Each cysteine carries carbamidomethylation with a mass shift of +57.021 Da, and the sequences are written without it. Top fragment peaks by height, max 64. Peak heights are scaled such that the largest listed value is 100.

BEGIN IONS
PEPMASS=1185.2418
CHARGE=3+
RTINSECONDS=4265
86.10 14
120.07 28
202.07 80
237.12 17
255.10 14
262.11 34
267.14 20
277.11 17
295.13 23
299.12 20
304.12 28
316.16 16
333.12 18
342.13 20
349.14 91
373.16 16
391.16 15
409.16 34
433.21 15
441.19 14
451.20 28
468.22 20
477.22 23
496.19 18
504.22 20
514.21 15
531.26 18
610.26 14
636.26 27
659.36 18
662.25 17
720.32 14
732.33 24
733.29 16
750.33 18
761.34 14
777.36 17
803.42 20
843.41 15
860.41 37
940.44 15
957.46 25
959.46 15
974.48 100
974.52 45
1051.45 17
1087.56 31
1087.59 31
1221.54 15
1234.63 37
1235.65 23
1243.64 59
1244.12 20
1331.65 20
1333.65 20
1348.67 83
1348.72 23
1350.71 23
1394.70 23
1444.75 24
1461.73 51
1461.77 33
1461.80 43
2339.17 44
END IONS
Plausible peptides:
1. SNFFNSASNVFTYGAGSDLLLNFINGGSNQNRK	probable
Calculated monoisotopic mass: 3552.7022 Da | Error: +0.4 ppm | Share of listed intensity explained: 38% | Bond coverage: 11 of 32 | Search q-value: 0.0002 | Neutral mass: 3552.704 Da | Order not fixed by the main ion series: S1-F3, F4-N5, S6-V10, T12-L20, N25-G26, G27-S28, N29-K33
Assigned peaks: {"659.36": "y5", "803.42": "y7", "974.48": "y9", "1087.56": "y10", "1234.63": "y11", "1348.67": "y12", "1461.77": "y13", "2339.17": "y22", "1243.64": "y23^2", "349.14": "b3", "610.26": "b5", "843.41": "y8-17", "957.46": "y9-17", "1331.65": "y12-17", "1444.75": "y13-17", "750.33": "b7-18", "1051.45": "b10-17", "86.10": "imm. L/I"}

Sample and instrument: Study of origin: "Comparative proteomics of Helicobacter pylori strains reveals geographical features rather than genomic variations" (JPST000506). The sample: organism: Helicobacter pylori. Enzyme used for proteolysis: trypsin.